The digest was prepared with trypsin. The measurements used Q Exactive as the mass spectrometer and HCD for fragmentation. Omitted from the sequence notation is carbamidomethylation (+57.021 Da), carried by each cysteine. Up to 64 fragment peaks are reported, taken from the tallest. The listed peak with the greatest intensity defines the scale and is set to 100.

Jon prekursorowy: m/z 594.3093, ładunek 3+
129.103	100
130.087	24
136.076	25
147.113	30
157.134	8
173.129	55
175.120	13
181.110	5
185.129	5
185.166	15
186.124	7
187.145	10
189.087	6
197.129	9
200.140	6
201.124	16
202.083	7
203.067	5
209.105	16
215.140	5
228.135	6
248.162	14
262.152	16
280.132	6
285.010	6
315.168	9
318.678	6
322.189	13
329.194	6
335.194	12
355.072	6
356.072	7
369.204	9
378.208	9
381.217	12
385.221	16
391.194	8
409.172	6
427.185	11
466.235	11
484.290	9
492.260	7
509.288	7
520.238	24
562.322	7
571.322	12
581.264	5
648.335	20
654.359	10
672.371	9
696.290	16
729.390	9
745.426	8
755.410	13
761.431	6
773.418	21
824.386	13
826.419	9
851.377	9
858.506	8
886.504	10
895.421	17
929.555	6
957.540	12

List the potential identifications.
RLDVSTTLAKDDMSTK (prob. 0.99)

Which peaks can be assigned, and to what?
- y1 +K, 147.113
- y2 +T, 248.162
- y3 +S, 335.194
- y4 +M, 466.235
- y5 +D, 581.264
- y6 +D, 696.290
- y7 +K, 824.386
- y8 +A, 895.421
- b3 +RLD, 385.221
- b4 +V, 484.290
- b5 +S, 571.322
- b6 +T, 672.371
- b7 +T, 773.418
- b8 +L, 886.504
- b9 +A, 957.540
- y1-H2O, 129.103
- y1-NH3, 130.087
- b6-H2O, 654.359
- b7-H2O, 755.410
- b7-H2O^2, 378.208
- a7, 745.426
- a8, 858.506
- internal AKD, 315.168